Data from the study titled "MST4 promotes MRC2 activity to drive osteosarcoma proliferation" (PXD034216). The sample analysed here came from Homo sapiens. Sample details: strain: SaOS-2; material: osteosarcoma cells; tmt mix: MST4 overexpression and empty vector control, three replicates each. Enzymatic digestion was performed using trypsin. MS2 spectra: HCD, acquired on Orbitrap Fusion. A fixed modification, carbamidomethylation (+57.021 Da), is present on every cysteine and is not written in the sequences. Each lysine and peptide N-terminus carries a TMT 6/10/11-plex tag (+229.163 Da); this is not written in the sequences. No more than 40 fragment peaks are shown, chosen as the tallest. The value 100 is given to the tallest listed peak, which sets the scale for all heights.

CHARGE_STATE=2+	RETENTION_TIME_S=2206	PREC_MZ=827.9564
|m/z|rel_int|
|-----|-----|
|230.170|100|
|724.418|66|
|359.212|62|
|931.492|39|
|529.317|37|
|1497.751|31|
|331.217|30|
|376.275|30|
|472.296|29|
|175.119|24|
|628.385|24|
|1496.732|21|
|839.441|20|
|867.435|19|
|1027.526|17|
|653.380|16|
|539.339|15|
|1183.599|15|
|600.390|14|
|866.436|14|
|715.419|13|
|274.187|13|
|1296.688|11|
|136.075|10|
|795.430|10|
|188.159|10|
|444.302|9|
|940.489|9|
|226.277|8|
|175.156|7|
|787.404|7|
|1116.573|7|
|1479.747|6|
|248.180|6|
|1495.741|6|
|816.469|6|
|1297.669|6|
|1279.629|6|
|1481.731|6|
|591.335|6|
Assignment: ELGVSTN[Deamidated]ANYK (near certain, 99%)
Elemental formula: C67[13C]8H121N15[15N]2O24
Precursor mass error: +0.2 ppm
Share of listed intensity explained: 75%
From protein: Ubiquitin-like domain-containing CTD phosphatase 1 (UBLCP1, Q8WVY7)
Protein's organism: Homo sapiens
Residues whose order the peaks leave open: none
Assignments:
- 376.275: y(1)
- 539.339: y(2)
- 653.380: y(3)
- 724.418: y(4)
- 839.441: y(5)
- 940.489: y(6)
- 1027.526: y(7)
- 1183.599: y(9)
- 1296.688: y(10)
- 359.212: b(1)
- 472.296: b(2)
- 529.317: b(3)
- 628.385: b(4)
- 715.419: b(5)
- 816.469: b(6)
- 931.492: b(7)
- 1116.573: b(9)
- 1279.629: b(10)
- 331.217: a(1)
- 444.302: a(2)
- 600.390: a(4)
- 136.075: imm. Y
- 230.170: intact tag